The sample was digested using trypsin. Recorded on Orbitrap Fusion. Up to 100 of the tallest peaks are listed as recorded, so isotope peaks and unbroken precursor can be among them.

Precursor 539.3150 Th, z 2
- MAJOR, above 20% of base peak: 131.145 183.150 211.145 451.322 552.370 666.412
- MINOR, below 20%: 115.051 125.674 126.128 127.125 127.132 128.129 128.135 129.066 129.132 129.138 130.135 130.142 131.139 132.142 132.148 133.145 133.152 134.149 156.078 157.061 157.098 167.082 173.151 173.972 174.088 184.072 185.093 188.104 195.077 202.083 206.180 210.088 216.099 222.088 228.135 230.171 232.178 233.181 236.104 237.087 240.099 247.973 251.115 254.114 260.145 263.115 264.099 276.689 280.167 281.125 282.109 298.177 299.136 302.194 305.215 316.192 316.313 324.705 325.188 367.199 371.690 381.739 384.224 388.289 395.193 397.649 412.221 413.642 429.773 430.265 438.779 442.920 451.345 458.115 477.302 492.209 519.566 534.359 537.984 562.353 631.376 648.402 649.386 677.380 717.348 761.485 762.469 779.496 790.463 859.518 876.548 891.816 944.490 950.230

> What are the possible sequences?
NSPINTK[+304.2071]
P(correct): 0.98

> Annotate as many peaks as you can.
reporter ion: 126.128
reporter ion: 127.125
reporter ion: 127.132
reporter ion: 128.129
reporter ion: 128.135
reporter ion: 129.132
reporter ion: 129.138
reporter ion: 130.135
reporter ion: 130.142
reporter ion: 131.139
reporter ion: 131.145
reporter ion: 132.142
reporter ion: 132.148
reporter ion: 133.145
reporter ion: 133.152
reporter ion: 134.149
internal SP-CO: 157.098
internal SP-H2O: 167.082
a2: 174.088
internal PI-CO: 183.150
b2-H2O: 184.072
internal SP: 185.093
internal NT-CO: 188.104
b2: 202.083
internal PI: 211.145
internal NT: 216.099
internal IN: 228.135
internal SPI-H2O: 280.167
b3-H2O: 281.125
b3-NH3: 282.109
internal SPI: 298.177
b3: 299.136
tag ion: 305.215
internal PIN: 325.188
y4-NH3^2+: 381.739
a4: 384.224
b4-NH3: 395.193
b4: 412.221
y5-H2O^2+: 429.773
y5-NH3^2+: 430.265
y5^2+: 438.779
y1: 451.322
y2-H2O: 534.359
y2: 552.370
y3-H2O: 648.402
y3-NH3: 649.386
y3: 666.412
y4-H2O: 761.485
y4-NH3: 762.469
y4: 779.496
y5-NH3: 859.518
y5: 876.548